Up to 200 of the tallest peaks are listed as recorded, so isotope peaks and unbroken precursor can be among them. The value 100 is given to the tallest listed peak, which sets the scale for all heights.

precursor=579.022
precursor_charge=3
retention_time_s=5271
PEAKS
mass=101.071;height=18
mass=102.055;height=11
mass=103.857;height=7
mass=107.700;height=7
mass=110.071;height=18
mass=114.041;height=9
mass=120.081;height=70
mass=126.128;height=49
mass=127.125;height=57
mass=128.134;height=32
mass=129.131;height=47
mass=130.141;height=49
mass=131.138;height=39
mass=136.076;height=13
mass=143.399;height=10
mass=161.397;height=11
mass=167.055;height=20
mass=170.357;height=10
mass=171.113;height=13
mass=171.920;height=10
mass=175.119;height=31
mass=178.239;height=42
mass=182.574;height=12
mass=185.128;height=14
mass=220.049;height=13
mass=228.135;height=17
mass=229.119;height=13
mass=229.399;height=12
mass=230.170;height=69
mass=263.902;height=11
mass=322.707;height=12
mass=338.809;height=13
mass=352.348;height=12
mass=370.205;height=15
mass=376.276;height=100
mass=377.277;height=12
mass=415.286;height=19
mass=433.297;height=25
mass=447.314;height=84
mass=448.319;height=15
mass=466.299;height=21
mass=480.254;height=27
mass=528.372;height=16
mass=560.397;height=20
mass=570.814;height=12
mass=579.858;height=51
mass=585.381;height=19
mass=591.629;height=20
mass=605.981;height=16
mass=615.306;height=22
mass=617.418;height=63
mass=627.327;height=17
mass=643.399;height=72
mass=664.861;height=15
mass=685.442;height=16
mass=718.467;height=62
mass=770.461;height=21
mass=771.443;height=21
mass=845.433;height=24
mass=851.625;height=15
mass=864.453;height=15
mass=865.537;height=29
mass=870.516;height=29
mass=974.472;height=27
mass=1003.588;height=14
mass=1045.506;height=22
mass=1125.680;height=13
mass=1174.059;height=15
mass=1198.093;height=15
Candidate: GK[+229.1629]LDVQFTGLAK[+229.1629]
Confidence: high
Molecular formula: C74[13C]8H137N17[15N]2O21
Calculated monoisotopic mass: 1734.0446 Da
Protein's organism: Felis catus
Ion assignments: 376.276 [y1 +K[+229.1629]]; 447.314 [y2 +A]; 560.397 [y3 +L]; 617.418 [y4 +G]; 718.467 [y5 +T]; 865.537 [y6 +F]; 415.286 [b2 +GK[+229.1629]]; 528.372 [b3 +L]; 643.399 [b4 +D]; 685.442 [int K[+229.1629]LDV]; 101.071 [imm Q]; 120.081 [imm F]; 230.170 [whole tag]; 126.128 [reporter ion]; 127.125 [reporter ion]; 128.134 [reporter ion]; 129.131 [reporter ion]; 130.141 [reporter ion]; 131.138 [reporter ion]; 377.277 [y1 M+1]; 448.319 [y2 M+1]

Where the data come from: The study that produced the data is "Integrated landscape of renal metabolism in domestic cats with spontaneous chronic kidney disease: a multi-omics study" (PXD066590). The analysed material came from Felis catus. For digestion, trypsin was used. Measured on Orbitrap Fusion Lumos.